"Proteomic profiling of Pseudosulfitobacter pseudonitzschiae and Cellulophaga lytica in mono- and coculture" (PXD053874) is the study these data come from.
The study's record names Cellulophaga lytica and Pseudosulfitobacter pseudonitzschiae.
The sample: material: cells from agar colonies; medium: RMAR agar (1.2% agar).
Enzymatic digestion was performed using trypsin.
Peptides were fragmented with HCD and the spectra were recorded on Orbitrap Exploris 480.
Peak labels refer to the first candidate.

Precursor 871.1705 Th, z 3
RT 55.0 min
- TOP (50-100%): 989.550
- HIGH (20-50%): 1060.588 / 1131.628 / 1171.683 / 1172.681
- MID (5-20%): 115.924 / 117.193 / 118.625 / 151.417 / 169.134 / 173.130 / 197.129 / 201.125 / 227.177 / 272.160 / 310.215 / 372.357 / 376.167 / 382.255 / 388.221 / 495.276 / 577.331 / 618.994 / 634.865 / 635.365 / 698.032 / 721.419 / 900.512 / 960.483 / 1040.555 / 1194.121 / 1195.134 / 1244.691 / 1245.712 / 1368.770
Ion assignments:
388.221	y4
989.550	y9
495.276	y9(2+)
1060.588	y10 +A
1131.628	y11 +A
1244.691	y12 +I
201.125	b2 +TV
272.160	b3 +A
1171.683	b11
634.865	b12(2+) +P
577.331	b11-18(2+)
173.130	a2
169.134	internal PV-28
197.129	internal PV
227.177	internal LI
310.215	internal LPV
376.167	internal PMF
635.365	b12(2+)+i
1172.681	b11+i
Best hit: TVAPFVKDLSLPVIAAPMFLISGPK, very likely, 90%
Modifications: none; Elemental formula: C125H203N27O31S; Theoretical neutral mass: 2610.4859 Da; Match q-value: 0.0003; Protein match: 2-nitropropane dioxygenase NPD (Celly_1059, F0RET3); Residues: 3-27; Organism: Cellulophaga lytica; Measured neutral mass: 2610.490 Da; Residues whose order the peaks leave open: T1-V2, P4-L11, P17-I21, S22-K25